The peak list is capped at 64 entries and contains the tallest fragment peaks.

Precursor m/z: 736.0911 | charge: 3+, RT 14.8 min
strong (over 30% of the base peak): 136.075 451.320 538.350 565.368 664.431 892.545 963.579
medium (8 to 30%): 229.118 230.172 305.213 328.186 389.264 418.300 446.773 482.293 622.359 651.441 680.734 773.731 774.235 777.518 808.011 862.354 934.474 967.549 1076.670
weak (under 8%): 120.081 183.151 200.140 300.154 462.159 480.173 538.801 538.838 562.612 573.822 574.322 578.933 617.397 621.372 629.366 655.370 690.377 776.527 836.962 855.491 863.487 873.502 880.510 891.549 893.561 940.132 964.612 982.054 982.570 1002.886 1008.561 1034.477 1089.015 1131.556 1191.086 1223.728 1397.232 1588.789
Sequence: (tmtpro)-LFVIDALYSDNISK(tmtpro)
Match probability: 0.99
Modified residues: a TMTpro tag on the N-terminus and a TMTpro tag on K14; Calculated mass: 2205.2542 Da; Error: -1.2 ppm; Explained intensity: 63%; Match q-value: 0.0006; Taxon: Homo sapiens; Precursor neutral mass: 2205.251 Da; Stretches of unproven order: D10-N11
Labelled peaks:
120.081 → imm(F)
136.075 → imm(Y)
229.118 → internal-ID
300.154 → internal-IDA
305.213 → cleaved tag
328.186 → internal-VID
418.300 → b1
451.320 → y1
480.173 → internal-YSDN
538.350 → y2
565.368 → b2
651.441 → y3
664.431 → b3
777.518 → b4
863.487 → y5-17
880.510 → y5
892.545 → b5
963.579 → b6
967.549 → y6
1076.670 → b7

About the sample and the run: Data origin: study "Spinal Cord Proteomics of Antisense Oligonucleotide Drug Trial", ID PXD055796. The sample was sourced from Homo sapiens. Sample details: run type: fraction series; material: spinal cord tissue; extract: high-pH reversed-phase peptide fraction; fraction: 25. Peptides were produced with trypsin as the protease. Peptides were fragmented with HCD and the spectra were recorded on Orbitrap Astral.